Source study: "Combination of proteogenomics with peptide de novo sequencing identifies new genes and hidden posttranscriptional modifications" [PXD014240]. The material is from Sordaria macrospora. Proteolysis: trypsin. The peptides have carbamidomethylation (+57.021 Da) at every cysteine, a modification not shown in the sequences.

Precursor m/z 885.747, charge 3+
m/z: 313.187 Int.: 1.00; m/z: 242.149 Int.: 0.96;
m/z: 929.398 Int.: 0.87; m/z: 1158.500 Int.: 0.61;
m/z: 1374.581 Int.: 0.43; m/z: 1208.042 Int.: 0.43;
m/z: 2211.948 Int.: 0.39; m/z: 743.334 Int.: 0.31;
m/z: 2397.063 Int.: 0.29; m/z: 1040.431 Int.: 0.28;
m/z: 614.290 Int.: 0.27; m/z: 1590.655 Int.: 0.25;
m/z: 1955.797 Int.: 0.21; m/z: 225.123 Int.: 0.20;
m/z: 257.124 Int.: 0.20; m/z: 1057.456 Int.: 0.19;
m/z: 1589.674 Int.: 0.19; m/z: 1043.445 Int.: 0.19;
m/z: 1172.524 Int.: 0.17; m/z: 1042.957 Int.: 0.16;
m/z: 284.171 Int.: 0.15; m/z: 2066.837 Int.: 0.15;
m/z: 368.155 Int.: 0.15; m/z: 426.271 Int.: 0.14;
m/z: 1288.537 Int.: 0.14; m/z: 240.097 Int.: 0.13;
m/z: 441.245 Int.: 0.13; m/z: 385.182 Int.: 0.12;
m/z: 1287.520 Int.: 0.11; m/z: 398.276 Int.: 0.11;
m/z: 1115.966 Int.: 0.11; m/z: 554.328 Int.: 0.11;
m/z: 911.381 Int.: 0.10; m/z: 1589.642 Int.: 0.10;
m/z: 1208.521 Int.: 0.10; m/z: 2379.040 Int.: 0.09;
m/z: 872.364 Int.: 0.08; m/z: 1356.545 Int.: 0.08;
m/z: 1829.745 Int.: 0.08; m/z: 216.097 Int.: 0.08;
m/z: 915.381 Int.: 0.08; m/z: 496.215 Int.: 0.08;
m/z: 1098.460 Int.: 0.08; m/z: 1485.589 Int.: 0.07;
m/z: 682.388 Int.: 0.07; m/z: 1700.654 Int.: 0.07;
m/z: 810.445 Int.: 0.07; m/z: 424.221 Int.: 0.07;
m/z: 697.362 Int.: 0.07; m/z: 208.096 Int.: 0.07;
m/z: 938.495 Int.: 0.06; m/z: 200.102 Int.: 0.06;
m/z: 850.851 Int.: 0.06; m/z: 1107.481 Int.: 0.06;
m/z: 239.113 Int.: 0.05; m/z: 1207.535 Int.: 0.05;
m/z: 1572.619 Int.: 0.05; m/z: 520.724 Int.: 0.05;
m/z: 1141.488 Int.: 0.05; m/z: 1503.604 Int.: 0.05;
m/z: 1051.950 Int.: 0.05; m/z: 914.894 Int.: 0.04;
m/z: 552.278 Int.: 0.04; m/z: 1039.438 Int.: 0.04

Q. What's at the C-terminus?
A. Lysine (K).

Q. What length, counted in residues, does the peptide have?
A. Length: 23 residues.

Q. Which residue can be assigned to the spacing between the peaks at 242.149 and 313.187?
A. The observed gap, 71.038, agrees with the residue mass of alanine (A), 71.037.

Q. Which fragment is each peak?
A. 200.102 [int(QA)], 216.097 [int(QS)], 225.123 [b2-NH3], 242.149 [b2], 257.124 [int(QQ)], 284.171 [y2], 313.187 [b3], 385.182 [int(QQQ)], 398.276 [a4], 426.271 [b4], 441.245 [int(QALQ)], 520.724 [y9-NH3 2+], 554.328 [b5], 614.290 [y5], 682.388 [b6], 743.334 [y6], 810.445 [b7], 850.851 [y15-NH3 2+], 872.364 [y7], 911.381 [y8-H2O], 914.894 [y16-NH3 2+], 929.398 [y8], 938.495 [b8], 1039.438 [y9-H2O], 1040.431 [y9-NH3], 1042.957 [y18-NH3 2+], 1057.456 [y9], 1141.488 [y10-NH3], 1158.500 [y10], 1207.535 [y21 2+], 1287.520 [y11], 1356.545 [y12-H2O], 1374.581 [y12], 1485.589 [y13-NH3], 1572.619 [y14-NH3], 1589.674 [y14], 1955.797 [y17-H2O], 2211.948 [y19-H2O], 2397.063 [y21-NH3]

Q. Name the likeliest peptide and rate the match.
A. LQALQQQQQSQSETQGEESNEHK, very high, 99%

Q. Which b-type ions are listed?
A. b2, b3, b4, b5, b6, b7 and b8.